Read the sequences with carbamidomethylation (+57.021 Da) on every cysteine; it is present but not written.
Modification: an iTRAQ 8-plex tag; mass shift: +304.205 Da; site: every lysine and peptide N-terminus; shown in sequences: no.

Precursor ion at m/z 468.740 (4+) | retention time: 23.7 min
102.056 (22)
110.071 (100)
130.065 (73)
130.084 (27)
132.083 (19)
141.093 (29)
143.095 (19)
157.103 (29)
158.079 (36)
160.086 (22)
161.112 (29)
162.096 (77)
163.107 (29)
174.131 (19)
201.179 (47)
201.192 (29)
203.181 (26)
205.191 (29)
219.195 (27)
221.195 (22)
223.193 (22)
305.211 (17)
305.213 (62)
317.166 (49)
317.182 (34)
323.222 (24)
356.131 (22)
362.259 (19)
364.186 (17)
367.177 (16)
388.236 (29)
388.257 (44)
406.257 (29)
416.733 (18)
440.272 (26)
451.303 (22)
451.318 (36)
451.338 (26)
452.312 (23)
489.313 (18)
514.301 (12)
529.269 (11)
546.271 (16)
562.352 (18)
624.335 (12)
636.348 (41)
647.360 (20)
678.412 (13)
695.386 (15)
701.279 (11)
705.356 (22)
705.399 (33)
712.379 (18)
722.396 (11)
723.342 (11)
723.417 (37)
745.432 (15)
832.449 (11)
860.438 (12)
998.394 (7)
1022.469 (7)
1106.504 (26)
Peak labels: 451.32 (y(1)), 406.26 (b(1)), 636.35 (b(3)), 860.44 (b(5)), 1106.50 (b(7)), 562.35 (y(2)-H2O), 110.07 (immonium H), 305.21 (whole tag)
Match: TTESHMDWEK (confident, 98%)
Modified residues: only the fixed ones; Molecular formula: C67[13C]14H126N20[15N]2O26S; Calculated monoisotopic mass: 1870.9345 Da; Intensity explained: 17%; Bond coverage: 5 of 9; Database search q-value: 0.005; Neutral mass: 1870.931 Da; Order not fixed by the main ion series: T2-E3, S4-H5, M6-D7, W8-E9

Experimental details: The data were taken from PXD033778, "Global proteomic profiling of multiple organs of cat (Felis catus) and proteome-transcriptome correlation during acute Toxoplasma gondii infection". Species: Felis catus. Recorded for this sample: time: 7 days post-infection. Protease for the digest: trypsin. Measurements were performed with TripleTOF 5600 as the instrument.